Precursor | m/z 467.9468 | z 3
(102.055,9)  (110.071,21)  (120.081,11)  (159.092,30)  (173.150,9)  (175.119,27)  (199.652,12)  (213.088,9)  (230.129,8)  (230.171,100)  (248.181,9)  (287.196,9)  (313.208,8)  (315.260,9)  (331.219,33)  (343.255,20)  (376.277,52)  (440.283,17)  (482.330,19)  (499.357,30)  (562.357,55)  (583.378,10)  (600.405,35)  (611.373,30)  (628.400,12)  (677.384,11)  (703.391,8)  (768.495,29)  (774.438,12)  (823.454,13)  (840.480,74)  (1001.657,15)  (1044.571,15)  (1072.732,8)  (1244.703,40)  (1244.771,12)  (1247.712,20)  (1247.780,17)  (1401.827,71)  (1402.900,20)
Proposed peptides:
* (+229.16)-LREPDWK(+229.16) (99%)
PTMs: a TMT 6/10/11-plex tag on the N-terminus and a TMT 6/10/11-plex tag on K7 | Precursor error: +0.3 ppm | Share of listed intensity explained: 62% | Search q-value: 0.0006
Assignments: 102.055 (E immonium) | 159.092 (W immonium) | 213.088 (int. PD) | 230.171 (whole tag) | 315.260 (a1) | 343.255 (b1) | 376.277 (y1) | 482.330 (b2-NH3) | 499.357 (b2) | 562.357 (y2) | 600.405 (a3) | 611.373 (b3-NH3) | 628.400 (b3) | 677.384 (y3) | 774.438 (y4) | 823.454 (b5-NH3) | 840.480 (b5) | 1401.827 (prec)

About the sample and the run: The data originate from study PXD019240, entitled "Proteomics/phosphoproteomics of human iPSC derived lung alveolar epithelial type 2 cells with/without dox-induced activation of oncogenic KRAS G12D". Source organism: Homo sapiens. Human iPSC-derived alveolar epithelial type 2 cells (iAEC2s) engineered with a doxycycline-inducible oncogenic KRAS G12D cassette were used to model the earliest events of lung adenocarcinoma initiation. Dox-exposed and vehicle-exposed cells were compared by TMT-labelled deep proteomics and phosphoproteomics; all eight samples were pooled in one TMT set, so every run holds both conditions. Experimental condition: strain: iPSC line with NKX2-1 GFP and SFTPC tdTomato reporters; material: iPSC-derived alveolar epithelial type 2 cells; genotype: doxycycline-inducible KRAS G12D in AAVS1; extract: whole proteome; tmt mix: doxycycline vs vehicle. The protease here was trypsin. Acquired on Q Exactive HF-X. Fragment m/z values are singly charged equivalents where a charge could be assigned, and as recorded otherwise.